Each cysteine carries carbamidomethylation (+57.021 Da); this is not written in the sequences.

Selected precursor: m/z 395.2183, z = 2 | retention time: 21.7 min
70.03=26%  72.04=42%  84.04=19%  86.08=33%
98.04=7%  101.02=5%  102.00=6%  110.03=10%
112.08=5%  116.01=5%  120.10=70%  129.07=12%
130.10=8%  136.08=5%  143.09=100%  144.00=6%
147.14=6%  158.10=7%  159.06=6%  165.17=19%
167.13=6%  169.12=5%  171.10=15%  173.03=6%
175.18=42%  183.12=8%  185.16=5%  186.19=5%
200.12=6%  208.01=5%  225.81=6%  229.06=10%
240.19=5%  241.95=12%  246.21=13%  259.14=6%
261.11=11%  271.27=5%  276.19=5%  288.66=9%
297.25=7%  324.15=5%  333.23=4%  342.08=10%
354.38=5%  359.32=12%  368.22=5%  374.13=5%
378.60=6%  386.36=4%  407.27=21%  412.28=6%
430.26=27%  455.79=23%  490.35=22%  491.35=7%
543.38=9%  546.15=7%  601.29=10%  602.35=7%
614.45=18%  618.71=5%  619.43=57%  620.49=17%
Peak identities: y(1) at 175.18 | y(2) at 246.21 | y(3) at 359.32 | y(4) at 490.35 | y(5) at 619.43 | b(2) at 171.10 | y(1)-NH3 at 158.10 | a(2) at 143.09 | immonium V at 72.04 | immonium L/I at 86.08 | y(4) M+1 at 491.35 | y(5) M+1 at 620.49
Proposed peptide: AVEMLAR - 99%
Modifications: none; Precursor mass error: +0.7 ppm; Matched intensity: 42%; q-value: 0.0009; Protein: Serine aminopeptidase S33 domain-containing protein (TGME49_286580, S8F5C0); Location: 213-219; Species: Toxoplasma gondii; Precursor neutral mass: 788.422 Da

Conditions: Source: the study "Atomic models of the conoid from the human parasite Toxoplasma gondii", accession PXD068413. Taxonomy: Toxoplasma gondii. Protein cleavage by trypsin. For these measurements the instrument was Orbitrap Eclipse. Fragment m/z values are accurate only to about 0.5.